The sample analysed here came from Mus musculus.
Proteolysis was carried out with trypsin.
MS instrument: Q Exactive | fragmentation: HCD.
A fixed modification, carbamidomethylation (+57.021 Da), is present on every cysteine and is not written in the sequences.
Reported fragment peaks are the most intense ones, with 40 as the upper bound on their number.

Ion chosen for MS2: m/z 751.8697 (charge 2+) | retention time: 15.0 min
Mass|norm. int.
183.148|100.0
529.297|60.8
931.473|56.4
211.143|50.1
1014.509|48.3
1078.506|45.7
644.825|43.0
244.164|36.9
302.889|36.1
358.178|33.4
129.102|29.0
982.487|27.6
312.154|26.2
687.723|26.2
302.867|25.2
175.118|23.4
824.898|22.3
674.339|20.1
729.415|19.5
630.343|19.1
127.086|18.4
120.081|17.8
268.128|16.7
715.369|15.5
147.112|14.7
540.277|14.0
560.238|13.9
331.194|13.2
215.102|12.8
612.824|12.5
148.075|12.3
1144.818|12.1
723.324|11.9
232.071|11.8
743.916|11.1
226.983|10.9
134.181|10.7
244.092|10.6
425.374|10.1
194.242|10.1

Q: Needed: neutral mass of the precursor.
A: 1501.725 Da, which is the difference m/z − 1.00728 multiplied by 2.

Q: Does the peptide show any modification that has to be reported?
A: Yes, the peptide carries oxidation on M5.

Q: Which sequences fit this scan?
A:
  VDPIM(+15.99)SDVTPTSPK (prob. 0.99)

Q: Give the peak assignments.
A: 147.11 = y1 | 244.16 = y2 | 331.19 = y3 | 529.30 = y5 | 630.34 = y6 | 729.42 = y7 | 931.47 = y9 | 1078.51 = y10 | 644.83 = y12^2+ | 215.10 = b2 | 312.15 = b3 | 129.10 = y1-18 | 1014.51 = y10-64 | 612.82 = y12-64^2+ | 358.18 = PIM(+15.99) internal | 560.24 = PIM(+15.99)SD internal

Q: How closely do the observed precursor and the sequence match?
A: We calculate m/z 751.8740, so the error is -5.7 ppm.